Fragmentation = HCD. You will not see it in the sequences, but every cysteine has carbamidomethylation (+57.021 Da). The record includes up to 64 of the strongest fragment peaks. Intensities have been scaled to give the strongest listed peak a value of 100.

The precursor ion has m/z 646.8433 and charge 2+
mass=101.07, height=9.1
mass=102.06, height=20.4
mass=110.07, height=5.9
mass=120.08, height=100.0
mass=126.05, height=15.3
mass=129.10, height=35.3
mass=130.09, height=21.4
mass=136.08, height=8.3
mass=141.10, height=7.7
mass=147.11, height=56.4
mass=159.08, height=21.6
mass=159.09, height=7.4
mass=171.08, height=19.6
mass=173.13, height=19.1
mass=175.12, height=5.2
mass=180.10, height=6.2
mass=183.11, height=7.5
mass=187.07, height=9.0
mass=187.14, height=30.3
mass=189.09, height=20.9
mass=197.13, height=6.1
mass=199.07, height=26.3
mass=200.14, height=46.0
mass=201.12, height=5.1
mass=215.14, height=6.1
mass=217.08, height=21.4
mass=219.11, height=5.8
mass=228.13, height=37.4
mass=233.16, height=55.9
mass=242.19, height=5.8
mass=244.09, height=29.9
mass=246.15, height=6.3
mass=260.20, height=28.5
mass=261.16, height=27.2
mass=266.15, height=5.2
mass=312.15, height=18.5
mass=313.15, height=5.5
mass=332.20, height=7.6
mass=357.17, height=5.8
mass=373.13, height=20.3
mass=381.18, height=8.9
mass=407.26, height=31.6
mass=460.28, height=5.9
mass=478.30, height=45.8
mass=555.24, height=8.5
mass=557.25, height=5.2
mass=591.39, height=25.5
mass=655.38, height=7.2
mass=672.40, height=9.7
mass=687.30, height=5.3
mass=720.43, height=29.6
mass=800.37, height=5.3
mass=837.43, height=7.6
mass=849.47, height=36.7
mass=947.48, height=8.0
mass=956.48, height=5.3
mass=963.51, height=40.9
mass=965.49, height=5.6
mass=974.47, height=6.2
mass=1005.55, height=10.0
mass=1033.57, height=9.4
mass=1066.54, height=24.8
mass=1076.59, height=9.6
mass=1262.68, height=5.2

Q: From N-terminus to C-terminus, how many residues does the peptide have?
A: It contains 11 residues.

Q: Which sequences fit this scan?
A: ESLNEEIAFLK
Probability correct: 0.99

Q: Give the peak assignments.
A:
| m/z | ion |
|---|---|
| 102.06 | a1 |
| 120.08 | Imm-F |
| 129.10 | y1-H2O |
| 130.09 | y1-NH3 |
| 147.11 | y1 |
| 173.13 | internal SL-CO |
| 183.11 | internal SL-H2O |
| 189.09 | a2 |
| 199.07 | b2-H2O |
| 200.14 | internal LN-CO |
| 201.12 | internal SL |
| 217.08 | b2 |
| 219.11 | internal AF |
| 228.13 | internal LN |
| 233.16 | internal FL-CO |
| 242.19 | y2-H2O |
| 244.09 | internal NE |
| 260.20 | y2 |
| 261.16 | internal FL |
| 312.15 | b3-H2O |
| 332.20 | internal IAF |
| 357.17 | internal LNE |
| 373.13 | internal NEE |
| 407.26 | y3 |
| 478.30 | y4 |
| 555.24 | b5-H2O |
| 591.39 | y5 |
| 720.43 | y6 |
| 849.47 | y7 |
| 963.51 | y8 |
| 1076.59 | y9 |